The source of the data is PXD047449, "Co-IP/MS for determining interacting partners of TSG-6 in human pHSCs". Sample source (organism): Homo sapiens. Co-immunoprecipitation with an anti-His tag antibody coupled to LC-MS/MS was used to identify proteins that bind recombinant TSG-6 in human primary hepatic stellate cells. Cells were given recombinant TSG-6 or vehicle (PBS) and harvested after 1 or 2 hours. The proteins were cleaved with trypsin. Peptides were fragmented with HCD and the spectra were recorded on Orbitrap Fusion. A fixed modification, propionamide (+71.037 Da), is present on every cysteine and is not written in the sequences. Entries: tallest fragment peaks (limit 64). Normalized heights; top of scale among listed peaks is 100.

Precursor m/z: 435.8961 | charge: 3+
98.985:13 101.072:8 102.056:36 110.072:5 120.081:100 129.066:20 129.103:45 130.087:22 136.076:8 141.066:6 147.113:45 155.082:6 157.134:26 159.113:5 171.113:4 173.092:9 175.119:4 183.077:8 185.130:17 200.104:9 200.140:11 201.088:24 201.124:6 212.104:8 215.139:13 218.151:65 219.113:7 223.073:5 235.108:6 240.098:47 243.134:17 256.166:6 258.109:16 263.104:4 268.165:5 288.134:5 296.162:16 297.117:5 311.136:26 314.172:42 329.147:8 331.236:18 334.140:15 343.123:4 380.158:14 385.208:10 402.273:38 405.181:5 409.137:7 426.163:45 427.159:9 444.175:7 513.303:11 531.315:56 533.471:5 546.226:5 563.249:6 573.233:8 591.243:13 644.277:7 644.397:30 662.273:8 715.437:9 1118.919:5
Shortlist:
* EQADFALEALAK (possible, 50%)
* EQADFAIEALAK (possible, 50%)
Leucine and isoleucine cannot be told apart here.
Assignments (top candidate): 120.081: imm. F | 218.151: y2 | 531.315: y5 | 240.098: b2-H2O | 129.103: y1-H2O | 426.163: b4-H2O | 147.113: y1 | 314.172: int(ALE) | 402.273: y4 | 102.056: a1 | 644.397: y6 | 157.134: int(AL-CO) | 311.136: b3-H2O | 201.088: int(EA) | 130.087: y1-NH3 | 331.236: y3 | 185.130: int(AL) | 243.134: int(LE) | 296.162: int(ALE-H2O) | 258.109: b2 | 334.140: int(ADF) | 591.243: b5 | 215.139: int(LE-CO) | 513.303: y5-H2O | 200.140: y2-H2O | 385.208: int(ALEA) | 173.092: int(EA-CO) | 715.437: y7 | 200.104: int(QA) | 662.273: b6 | 329.147: b3 | 573.233: b5-H2O | 183.077: int(EA-H2O) | 101.072: imm. Q | 219.113: int(FA) | 444.175: b4 | 201.124: y2-NH3 | 563.249: a5 | 235.108: int(DF-CO) | 256.166: int(ALA) | 405.181: int(ADFA) | 263.104: int(DF)